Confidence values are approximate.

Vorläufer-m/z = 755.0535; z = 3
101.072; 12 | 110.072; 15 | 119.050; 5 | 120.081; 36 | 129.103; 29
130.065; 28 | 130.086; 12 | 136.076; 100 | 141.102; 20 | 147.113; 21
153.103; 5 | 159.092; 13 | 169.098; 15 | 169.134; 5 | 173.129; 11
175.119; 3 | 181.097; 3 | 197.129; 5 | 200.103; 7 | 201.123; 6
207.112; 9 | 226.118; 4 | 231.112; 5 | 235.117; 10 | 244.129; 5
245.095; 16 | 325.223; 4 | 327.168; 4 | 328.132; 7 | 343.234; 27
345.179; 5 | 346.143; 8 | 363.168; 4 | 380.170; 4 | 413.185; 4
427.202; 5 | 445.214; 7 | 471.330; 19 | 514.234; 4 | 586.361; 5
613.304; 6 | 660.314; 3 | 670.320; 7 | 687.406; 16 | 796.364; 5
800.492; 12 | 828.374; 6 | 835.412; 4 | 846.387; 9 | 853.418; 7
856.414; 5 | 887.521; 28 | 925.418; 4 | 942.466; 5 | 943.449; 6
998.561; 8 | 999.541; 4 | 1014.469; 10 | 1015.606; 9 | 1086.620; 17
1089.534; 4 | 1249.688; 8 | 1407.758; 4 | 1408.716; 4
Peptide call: PAPM[Oxidation]TVGWSAYAQSLTDKPVK, 0.99
Precursor error: +1.4 ppm
Protein match: 5-methyltetrahydropteroyltriglutamate--homocysteine methyltransferase (metE, Q7WKM7)
Residues: 540-560
Measured neutral mass: 2262.139 Da
Residues the ladder does not order: P1-A2, P3-M4, A12-Q13, P19-V20
What each peak is: 136.08: immonium Y, 129.10: y1-H2O+, 887.52: y8+, 343.23: y3+, 147.11: y1+, 141.10: a2+, 471.33: y4+, 1086.62: y10+, 687.41: y6+, 245.10: int. PM[Oxidation], 169.10: b2+, 159.09: immonium W, 101.07: immonium Q, 130.09: y1-NH3+, 800.49: y7+, 173.13: int. TV-CO, 1014.47: b10+, 346.14: int. PM[Oxidation]T, 1249.69: y11+, 998.56: y9-NH3+, 445.21: int. PM[Oxidation]TV, 328.13: int. PM[Oxidation]T-H2O, 200.10: int. AQ, 670.32: b7+, 201.12: int. TV, 943.45: b9+, 613.30: b6+, 345.18: int. TDK, 244.13: int. DK, 169.13: int. PV-CO, 586.36: y5+, 197.13: int. PV, 856.41: b8+, 363.17: int. YAQ, 1407.76: y13+, 327.17: int. TDK-H2O, 325.22: y3-H2O+, 413.19: b4+, 514.23: b5+, 925.42: b9-H2O+

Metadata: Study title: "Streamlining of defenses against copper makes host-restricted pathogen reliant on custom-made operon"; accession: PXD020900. This one is from Bordetella bronchiseptica. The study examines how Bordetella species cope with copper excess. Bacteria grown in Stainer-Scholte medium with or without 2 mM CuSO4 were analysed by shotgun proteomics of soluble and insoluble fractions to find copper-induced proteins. Sample conditions: material: cells; medium: Stainer-Scholte medium. The enzyme used for digestion was trypsin. Run on Q Exactive.